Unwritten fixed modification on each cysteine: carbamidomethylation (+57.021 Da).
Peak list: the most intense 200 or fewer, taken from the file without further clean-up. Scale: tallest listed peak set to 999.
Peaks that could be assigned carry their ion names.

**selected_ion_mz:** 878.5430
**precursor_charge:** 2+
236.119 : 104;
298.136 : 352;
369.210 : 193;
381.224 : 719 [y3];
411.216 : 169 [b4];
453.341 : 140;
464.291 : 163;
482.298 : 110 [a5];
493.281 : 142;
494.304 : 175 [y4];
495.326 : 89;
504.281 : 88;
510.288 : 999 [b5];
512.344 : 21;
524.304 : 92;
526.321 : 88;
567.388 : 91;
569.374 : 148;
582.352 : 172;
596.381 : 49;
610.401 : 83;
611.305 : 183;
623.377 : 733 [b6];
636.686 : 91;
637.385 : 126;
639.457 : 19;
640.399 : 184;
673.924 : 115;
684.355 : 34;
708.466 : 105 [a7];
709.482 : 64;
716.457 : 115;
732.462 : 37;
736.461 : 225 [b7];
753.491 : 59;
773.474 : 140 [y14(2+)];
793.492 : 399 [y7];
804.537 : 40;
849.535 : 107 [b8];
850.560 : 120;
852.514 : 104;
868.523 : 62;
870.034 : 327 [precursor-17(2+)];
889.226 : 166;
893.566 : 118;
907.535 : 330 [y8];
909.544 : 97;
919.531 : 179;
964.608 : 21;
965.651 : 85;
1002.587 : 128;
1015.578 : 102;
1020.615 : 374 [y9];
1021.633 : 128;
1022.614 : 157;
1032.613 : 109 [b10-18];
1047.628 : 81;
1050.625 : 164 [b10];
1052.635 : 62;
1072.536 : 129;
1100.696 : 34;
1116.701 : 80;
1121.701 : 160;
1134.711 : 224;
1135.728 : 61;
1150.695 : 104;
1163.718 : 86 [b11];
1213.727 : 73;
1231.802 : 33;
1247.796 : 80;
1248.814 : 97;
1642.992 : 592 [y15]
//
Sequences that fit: {"IPAEVLILNSIVLPHK": "99%"}
Modifications: none
Mass error: +3.2 ppm
Explained intensity: 50%
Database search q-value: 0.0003
From protein: Mannose-1-phosphate guanylyltransferase regulatory subunit alpha (Gmppa, Q922H4)
Location: 393-408
Protein's organism: Mus musculus
Observed mass: 1755.071 Da
Residues the ladder does not order: A3-E4, P14-K16

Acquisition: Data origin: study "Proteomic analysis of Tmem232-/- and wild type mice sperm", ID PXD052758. The sample was prepared from Mus musculus. Sperm lysed in 8 M urea with protease inhibitors, sonicated, BCA-quantified, trypsin-digested, TMT-labelled; UPLC coupled to timsTOF Pro; MaxQuant search against UniProt mouse. Enzymatic digestion was performed using trypsin. The data come from timsTOF Pro. The software merged each recognised isotope cluster into one peak at charge 1.